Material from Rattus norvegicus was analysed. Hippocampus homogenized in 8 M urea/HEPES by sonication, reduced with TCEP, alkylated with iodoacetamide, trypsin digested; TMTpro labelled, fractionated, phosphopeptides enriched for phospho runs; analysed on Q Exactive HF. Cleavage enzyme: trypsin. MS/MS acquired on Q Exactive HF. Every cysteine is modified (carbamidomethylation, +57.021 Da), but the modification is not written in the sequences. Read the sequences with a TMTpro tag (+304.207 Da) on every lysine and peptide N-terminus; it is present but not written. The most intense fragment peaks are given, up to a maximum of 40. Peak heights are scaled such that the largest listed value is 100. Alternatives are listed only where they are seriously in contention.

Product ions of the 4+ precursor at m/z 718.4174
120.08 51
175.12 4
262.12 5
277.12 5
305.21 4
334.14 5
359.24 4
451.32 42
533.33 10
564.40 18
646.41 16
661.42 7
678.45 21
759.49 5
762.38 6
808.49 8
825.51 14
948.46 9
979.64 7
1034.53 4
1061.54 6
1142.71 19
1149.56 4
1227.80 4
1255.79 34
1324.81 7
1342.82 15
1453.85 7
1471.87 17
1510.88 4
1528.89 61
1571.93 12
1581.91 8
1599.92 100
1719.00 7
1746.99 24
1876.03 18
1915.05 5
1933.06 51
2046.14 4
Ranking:
- KLEYISEGAFEGLFNLK, 99%
Molecular formula: C116[13C]21H215N23[15N]6O36; Theoretical neutral mass: 2869.6411 Da; Precursor error: -0.2 ppm; Explained intensity: 89%; Bonds covered: 14 of 16; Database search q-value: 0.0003; Measured neutral mass: 2869.640 Da; Residues the ladder does not order: K1-E3
Identified fragments: b9 at 1599.92 | b8 at 1528.89 | F immonium at 120.08 | b12 at 1933.06 | y1 at 451.32 | b5 at 1255.79 | b10 at 1746.99 | y3 at 678.45 | b4 at 1142.71 | y2 at 564.40 | b11 at 1876.03 | b7 at 1471.87 | b6 at 1342.82 | y4 at 825.51 | a9 at 1571.93 | b9-H2O at 1581.91 | y4-NH3 at 808.49 | y3-NH3 at 661.42 | b6-H2O at 1324.81 | b7-H2O at 1453.85 | b3 at 979.64 | a10 at 1719.00 | int FN at 262.12 | b12-H2O at 1915.05 | int FE at 277.12 | int FEG at 334.14 | b8-H2O at 1510.88 | b13 at 2046.14 | a5 at 1227.80 | whole tag at 305.21